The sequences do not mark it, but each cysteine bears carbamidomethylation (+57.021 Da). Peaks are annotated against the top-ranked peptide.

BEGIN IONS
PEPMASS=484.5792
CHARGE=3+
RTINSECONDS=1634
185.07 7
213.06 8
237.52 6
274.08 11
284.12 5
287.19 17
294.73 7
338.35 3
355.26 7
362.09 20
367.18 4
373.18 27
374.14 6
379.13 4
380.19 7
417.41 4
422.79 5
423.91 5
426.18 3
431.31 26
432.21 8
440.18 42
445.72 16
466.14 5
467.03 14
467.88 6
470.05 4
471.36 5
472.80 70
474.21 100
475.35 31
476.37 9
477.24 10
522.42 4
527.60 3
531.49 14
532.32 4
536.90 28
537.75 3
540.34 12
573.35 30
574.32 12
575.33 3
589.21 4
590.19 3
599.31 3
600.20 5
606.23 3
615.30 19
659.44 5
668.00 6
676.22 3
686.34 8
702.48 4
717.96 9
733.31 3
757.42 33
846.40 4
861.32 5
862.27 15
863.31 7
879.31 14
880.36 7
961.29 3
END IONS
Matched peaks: 274.08 y2 | 373.18 y3 | 474.21 y4 | 573.35 y5 | 287.19 y5^2 | 702.48 y6 | 846.40 y8 | 536.90 y10^2 | 477.24 b4 | 606.23 b5 | 879.31 b8 | 440.18 b8^2 | 540.34 b10^2 | 445.72 b12^3 | 362.09 b3-H2O | 589.21 b5-NH3 | 676.22 b6-NH3 | 861.32 b8-H2O | 862.27 b8-NH3 | 431.31 b8-H2O^2 | 374.14 y3+i | 475.35 y4+i | 574.32 y5+i | 863.31 b8-NH3+i | 880.36 b8+i
Peptide call: QNHPESGEVTVRV
Reliability: high
Also possible: n/a
Elemental formula: C60H98N20O22
Monoisotopic mass: 1450.7165 Da
Error: -0.5 ppm
Intensity explained: 58%
From protein: Histone acetyltransferase p300 (EP300, Q09472)
Protein positions: 1313-1325
Neutral mass: 1450.716 Da
Specificity: one end was not made by the enzyme
Stretches of unproven order: Q1-H3, S6-G7

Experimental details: Species: Homo sapiens. The proteins underwent trypsin digestion. The instrument was LTQ Orbitrap Elite, and the fragmentation method was CID. Fragment m/z values are accurate only to about 0.5.